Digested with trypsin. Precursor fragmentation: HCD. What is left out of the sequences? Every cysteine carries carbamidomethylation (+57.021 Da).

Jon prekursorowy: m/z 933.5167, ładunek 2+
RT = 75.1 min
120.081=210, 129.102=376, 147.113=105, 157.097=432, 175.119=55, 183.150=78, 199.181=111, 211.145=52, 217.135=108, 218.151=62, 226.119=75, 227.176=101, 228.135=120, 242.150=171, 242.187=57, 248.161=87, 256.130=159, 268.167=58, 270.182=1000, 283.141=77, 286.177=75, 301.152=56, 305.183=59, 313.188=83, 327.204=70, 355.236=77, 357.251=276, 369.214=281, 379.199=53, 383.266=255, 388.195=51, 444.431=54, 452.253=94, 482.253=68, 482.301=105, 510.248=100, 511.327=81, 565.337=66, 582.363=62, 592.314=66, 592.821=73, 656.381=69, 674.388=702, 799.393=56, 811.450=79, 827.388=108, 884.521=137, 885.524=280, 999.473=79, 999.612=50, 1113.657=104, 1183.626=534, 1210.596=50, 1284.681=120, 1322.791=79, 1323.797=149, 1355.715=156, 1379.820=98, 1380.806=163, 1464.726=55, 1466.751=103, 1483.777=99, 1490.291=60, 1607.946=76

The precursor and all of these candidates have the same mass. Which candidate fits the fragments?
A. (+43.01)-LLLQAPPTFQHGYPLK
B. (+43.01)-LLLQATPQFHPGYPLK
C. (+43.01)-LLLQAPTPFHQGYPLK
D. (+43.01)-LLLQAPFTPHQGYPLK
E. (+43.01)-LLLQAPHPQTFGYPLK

B

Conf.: 0.99
Fragment ions:
  120.08 Imm-F
  129.10 a1
  147.11 y1
  157.10 b1
  183.15 int PL-CO
  199.18 int LL-CO
  211.15 int PL
  226.12 int PQ
  227.18 int LL
  242.15 int LQ
  242.19 a2
  270.18 b2
  283.14 int QAT-H2O
  301.15 int QAT
  313.19 int LQA
  355.24 int LLQ
  357.25 y3
  383.27 b3
  510.25 int PQFH
  511.33 b4
  565.34 b5-NH3
  582.36 b5
  592.31 y10++
  592.82 y10++ isotope
  674.39 y6
  811.45 y7
  1183.63 y10
  1284.68 y11
  1355.72 y12
  1466.75 y13-NH3
  1483.78 y13